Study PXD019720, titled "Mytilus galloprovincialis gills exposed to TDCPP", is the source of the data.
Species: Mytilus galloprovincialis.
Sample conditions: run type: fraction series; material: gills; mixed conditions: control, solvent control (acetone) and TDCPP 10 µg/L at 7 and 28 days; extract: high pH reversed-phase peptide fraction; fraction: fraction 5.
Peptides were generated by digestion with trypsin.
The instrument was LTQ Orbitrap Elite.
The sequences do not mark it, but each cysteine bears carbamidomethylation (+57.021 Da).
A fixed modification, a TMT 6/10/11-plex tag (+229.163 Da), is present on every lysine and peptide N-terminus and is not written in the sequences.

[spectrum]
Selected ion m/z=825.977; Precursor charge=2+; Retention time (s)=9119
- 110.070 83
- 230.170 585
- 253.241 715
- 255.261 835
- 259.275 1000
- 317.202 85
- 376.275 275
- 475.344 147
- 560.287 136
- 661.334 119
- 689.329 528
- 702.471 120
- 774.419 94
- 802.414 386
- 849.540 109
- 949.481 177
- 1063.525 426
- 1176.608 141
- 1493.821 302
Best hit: SNEELFNLVK, almost certain
Formula: C69[13C]8H125N15[15N]2O22; Monoisotopic mass: 1649.9394 Da; Bonds covered: 8 of 9; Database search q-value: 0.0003; Organism: Mytilus galloprovincialis; Precursor neutral mass: 1649.939 Da; Order taken from the database: N2-E3
Peak identities: 230.170 (cleaved tag), 689.329 (b4), 1063.525 (b7), 802.414 (b5), 376.275 (y1), 949.481 (b6), 475.344 (y2), 1176.608 (b8), 560.287 (b3), 702.471 (y4), 661.334 (a4), 849.540 (y5), 774.419 (a5), 317.202 (b1)